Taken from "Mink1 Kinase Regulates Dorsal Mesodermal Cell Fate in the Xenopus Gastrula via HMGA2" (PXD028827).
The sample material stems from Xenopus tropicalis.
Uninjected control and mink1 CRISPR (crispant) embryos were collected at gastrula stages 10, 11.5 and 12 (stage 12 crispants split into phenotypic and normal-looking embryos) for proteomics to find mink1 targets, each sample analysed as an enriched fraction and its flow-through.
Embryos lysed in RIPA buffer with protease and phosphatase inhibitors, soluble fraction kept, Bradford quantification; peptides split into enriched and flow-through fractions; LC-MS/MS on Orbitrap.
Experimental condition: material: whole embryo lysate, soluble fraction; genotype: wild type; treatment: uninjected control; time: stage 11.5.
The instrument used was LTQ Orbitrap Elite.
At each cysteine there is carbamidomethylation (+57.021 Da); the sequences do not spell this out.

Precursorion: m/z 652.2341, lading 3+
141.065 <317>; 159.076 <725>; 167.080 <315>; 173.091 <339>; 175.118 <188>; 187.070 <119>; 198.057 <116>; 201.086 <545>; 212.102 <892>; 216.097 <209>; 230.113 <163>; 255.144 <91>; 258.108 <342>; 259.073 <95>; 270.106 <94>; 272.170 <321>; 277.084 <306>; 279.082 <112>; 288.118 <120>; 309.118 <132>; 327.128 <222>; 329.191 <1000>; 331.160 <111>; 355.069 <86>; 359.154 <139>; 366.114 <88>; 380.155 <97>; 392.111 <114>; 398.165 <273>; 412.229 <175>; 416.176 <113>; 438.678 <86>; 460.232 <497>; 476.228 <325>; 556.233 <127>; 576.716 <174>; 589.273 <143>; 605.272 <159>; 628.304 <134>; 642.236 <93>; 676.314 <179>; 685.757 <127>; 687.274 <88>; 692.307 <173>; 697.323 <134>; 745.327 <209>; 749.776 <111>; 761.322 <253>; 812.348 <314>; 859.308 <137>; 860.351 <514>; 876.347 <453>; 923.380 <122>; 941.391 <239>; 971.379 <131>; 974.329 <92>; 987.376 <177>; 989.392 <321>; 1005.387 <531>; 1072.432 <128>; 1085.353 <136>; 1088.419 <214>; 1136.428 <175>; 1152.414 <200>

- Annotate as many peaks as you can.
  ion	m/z
b2-H2O	141.065
b2	159.076
int. AE-CO	173.091
y1	175.118
int. EG	187.070
int. AE	201.086
b3-H2O	212.102
int. GAS	216.097
b3	230.113
y2-NH3	255.144
int. AEG	258.108
int. M[Oxidation]E-H2O	259.073
int. SAE-H2O	270.106
y2	272.170
int. M[Oxidation]E	277.084
int. MM[Oxidation]	279.082
int. SAE	288.118
y3	329.191
a4	331.160
b4	359.154
int. SMM[Oxidation]	366.114
int. M[Oxidation]ED	392.111
b5-H2O	398.165
y4-CH4SO	412.229
b5	416.176
y8-H3PO4++	438.678
y4	476.228
b7-H2O	556.233
y10-H3PO4++	576.716
y5	605.272
y6-CH4SO	628.304
y11-H3PO4++	642.236
y12-H3PO4++	685.757
b8-H2O	687.274
y6	692.307
y14-H3PO4++	749.776
y7-H3PO4	761.322
y7	859.308
y8-H3PO4	876.347
y8	974.329
y9-H3PO4	1005.387
y9-H2O	1085.353
y10-H3PO4	1152.414

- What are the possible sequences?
    ASAEGASMM[Oxidation]EDS[Phospho]SEM[Oxidation]GPR | 0.85
  ASAEGASM[Oxidation]MEDS[Phospho]SEM[Oxidation]GPR | 0.10
Same sequence; the site is what is uncertain.

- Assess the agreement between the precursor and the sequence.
  The theoretical value, m/z 652.2337, yields a relative error of +0.7 ppm.

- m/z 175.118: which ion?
  Peak m/z 175.118 -> y1: the last residue (R), charge 1+.

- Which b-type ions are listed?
  b2, b3, b4 and b5.